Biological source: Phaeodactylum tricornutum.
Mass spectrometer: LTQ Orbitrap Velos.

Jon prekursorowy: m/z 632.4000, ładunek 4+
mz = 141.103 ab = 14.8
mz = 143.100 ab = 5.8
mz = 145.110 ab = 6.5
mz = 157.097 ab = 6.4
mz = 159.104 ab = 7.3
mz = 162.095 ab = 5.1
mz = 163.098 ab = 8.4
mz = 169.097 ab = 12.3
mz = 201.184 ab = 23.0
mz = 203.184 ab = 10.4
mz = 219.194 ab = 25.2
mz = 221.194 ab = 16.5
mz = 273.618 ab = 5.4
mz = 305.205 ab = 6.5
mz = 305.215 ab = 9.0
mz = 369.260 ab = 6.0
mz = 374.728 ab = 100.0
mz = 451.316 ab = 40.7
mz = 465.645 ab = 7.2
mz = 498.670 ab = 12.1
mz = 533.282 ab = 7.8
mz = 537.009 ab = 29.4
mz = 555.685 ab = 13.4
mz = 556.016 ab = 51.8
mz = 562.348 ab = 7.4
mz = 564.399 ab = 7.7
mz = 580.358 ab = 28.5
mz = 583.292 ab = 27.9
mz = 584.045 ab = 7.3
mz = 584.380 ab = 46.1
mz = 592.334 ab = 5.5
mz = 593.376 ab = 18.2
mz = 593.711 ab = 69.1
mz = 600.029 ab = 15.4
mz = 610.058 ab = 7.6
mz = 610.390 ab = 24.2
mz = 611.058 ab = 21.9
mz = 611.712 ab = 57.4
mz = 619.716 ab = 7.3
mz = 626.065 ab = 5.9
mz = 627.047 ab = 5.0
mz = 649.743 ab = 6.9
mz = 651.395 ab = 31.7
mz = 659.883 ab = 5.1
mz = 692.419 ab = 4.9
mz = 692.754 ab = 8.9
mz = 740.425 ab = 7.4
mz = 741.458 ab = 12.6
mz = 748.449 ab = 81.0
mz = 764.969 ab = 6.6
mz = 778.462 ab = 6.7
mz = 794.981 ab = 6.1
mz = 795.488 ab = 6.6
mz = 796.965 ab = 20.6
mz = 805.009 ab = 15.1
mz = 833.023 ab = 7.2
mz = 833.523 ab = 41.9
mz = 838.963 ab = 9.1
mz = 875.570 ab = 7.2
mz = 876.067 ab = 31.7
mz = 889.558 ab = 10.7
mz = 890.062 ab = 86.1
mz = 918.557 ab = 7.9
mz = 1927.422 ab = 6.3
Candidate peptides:
  (+304.21)-K(+304.21)K(+304.21)GPAVDGLPAEK(+304.21) [confident, 99%]
Modifications: an iTRAQ 8-plex tag on the N-terminus, an iTRAQ 8-plex tag on K1, an iTRAQ 8-plex tag on K2 and an iTRAQ 8-plex tag on K13
Monoisotopic mass: 2525.5616 Da
Mass error: +3.7 ppm
Explained intensity: 55%
Observed mass: 2525.571 Da
Residues whose order the peaks leave open: K2-A5
Annotated peaks: 451.316 y1 +K(+304.21) | 580.358 y2 +E | 651.395 y3 +A | 748.449 y4 +P | 374.728 y4(2+) | 918.557 y6 +GL | 369.260 b1(2+) +(+304.21)-K(+304.21) | 465.645 b5(3+) | 498.670 b6(3+) +V | 805.009 b7(2+) +D | 537.009 b7(3+) | 833.523 b8(2+) +G | 556.016 b8(3+) | 890.062 b9(2+) +L | 593.711 b9(3+) | 626.065 b10(3+) +P | 649.743 b11(3+) +A | 692.754 b12(3+) +E | 562.348 y2-H2O | 141.103 int. PA-CO | 169.097 int. PA | 305.215 cleaved tag